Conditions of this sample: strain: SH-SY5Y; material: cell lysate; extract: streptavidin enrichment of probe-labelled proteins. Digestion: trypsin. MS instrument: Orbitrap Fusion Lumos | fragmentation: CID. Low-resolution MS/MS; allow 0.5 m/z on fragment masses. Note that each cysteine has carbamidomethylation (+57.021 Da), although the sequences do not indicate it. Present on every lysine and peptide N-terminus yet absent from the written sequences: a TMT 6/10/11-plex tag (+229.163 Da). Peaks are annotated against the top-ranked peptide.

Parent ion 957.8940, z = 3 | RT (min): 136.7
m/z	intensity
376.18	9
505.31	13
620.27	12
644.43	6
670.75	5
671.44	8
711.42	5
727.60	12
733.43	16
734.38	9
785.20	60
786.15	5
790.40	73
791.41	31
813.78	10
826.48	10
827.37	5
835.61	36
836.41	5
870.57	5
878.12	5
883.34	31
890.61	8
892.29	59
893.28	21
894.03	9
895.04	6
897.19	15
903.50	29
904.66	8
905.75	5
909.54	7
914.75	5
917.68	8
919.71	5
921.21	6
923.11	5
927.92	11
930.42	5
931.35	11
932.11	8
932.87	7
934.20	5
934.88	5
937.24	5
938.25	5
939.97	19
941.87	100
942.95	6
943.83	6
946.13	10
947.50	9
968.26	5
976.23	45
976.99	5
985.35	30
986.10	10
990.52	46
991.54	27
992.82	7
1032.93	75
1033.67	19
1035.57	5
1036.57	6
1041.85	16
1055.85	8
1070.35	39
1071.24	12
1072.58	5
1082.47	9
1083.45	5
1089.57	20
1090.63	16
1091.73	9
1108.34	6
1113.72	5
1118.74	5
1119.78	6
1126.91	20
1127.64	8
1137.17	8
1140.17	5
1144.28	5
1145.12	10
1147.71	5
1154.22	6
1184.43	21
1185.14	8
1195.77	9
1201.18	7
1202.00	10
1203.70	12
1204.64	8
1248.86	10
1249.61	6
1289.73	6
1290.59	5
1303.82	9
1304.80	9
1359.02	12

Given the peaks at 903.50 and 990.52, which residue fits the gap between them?
The spacing comes out at 87.02. That corresponds to serine (S), residue mass 87.03.

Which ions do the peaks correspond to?
y1 +K	376.18
y2 +E	505.31
y3 +D	620.27
y4 +L	733.43
y5 +G	790.40
y6 +I	903.50
y7 +S	990.52
y8 +V	1089.57
y10 +TL	1303.82
b2 +GK	644.43
b4 +PE	870.57
b10 2+	727.60
b11 2+ +D	785.20
b12 2+ +T	835.61
b13 2+ +L	892.29
b14 2+ +V	941.87
b15 2+ +S	985.35
b16 2+ +I	1041.85
b17 2+ +G	1070.35
b18 2+ +L	1126.91
b19 2+ +D	1184.43
b20 2+ +E	1248.86
y8-NH3	1072.58
b12-H2O 2+	826.48
b15-H2O 2+	976.23
y4 isotope	734.38
y5 isotope	791.41
y6 isotope	904.66
y7 isotope	991.54
y8 isotope	1090.63
y10 isotope	1304.80

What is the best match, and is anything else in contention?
{"GKPEIVGSNLDTLVSIGLDEK": "confident, 99%"}

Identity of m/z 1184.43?
m/z: 1184.43 | Ion: b19 2+ | Description: the first 19 residues (GKPEIVGSNLDTLVSIGLD), charge 2+

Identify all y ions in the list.
y1, y2, y3, y4, y5, y6, y7, y8 and y10.